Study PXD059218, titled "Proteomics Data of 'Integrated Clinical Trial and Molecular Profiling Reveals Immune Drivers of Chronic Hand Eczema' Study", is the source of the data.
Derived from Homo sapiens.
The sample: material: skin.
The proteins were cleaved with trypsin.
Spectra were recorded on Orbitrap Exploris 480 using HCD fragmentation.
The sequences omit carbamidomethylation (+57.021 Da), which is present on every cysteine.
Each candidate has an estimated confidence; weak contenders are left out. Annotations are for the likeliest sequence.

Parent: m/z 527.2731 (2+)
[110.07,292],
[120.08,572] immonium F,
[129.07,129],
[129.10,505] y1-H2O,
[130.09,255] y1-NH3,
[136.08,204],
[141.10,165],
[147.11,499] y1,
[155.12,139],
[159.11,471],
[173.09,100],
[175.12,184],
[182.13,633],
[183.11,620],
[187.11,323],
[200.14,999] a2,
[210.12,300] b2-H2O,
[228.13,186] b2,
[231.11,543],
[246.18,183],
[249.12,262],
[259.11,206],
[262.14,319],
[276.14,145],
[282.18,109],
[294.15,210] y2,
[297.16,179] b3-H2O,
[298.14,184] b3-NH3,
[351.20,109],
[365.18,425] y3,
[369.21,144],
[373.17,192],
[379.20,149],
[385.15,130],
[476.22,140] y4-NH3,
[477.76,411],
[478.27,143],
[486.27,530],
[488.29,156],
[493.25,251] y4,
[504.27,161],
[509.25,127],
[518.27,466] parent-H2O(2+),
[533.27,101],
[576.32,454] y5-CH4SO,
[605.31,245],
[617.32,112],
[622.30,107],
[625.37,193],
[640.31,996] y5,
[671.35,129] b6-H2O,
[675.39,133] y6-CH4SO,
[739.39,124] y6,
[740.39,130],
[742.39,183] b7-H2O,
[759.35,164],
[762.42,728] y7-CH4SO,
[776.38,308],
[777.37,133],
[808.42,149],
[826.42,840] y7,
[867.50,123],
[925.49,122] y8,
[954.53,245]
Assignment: QVSVFQAM[+15.9949]K (confidence 0.99)
Modifications: oxidation on M8
Formula: C46H76N12O14S
Precursor error: -0.8 ppm
Bond coverage: 8 of 8
Protein match: Epiplakin (EPPK1, P58107)
Protein's organism: Homo sapiens
Neutral mass: 1052.532 Da
Order taken from the database: none